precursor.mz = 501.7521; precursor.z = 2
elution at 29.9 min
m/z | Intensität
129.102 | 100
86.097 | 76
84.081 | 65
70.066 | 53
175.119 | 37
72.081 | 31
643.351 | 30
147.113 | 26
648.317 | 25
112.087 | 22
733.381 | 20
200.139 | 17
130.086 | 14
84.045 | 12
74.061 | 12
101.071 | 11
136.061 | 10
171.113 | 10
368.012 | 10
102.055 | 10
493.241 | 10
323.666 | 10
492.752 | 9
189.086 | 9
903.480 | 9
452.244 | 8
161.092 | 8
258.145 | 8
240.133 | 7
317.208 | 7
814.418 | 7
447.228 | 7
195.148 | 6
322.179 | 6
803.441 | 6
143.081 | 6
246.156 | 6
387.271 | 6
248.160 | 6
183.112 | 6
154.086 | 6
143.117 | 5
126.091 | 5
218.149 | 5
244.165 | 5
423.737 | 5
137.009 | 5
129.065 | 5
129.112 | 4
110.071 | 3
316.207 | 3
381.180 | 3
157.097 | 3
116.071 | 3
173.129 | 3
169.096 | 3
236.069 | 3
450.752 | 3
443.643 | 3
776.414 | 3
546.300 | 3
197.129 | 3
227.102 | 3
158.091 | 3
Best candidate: TSGNPVNSAR [very high]
PTMs: none | Chemical formula: C39H67N15O16 | Theoretical neutral mass: 1001.4890 Da | Share of listed intensity explained: 30% | Bond coverage: 6 of 9 | Source protein: CLIP-associating protein 1 (CLASP2, A0A1D5RH56) | Precursor neutral mass: 1001.490 Da
What each peak is:
70.07: P immonium
72.08: V immonium
74.06: a1
112.09: R-17 immonium
129.11: R immonium
158.09: y1-17
161.09: a2
175.12: y1
189.09: b2
246.16: y2
322.18: y6(2+)
447.23: y4
493.24: precursor-17(2+)
546.30: y5
643.35: y6
814.42: y8

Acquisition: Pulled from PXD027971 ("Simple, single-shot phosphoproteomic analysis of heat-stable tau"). The study covers Macaca mulatta and Rattus norvegicus. Sample conditions: material: dorsolateral prefrontal cortex; time: 28.6 years of age; age group: aged; extract: heat-stable fraction, total lysate (unenriched). Digestion was done with trypsin. MS used: Q Exactive.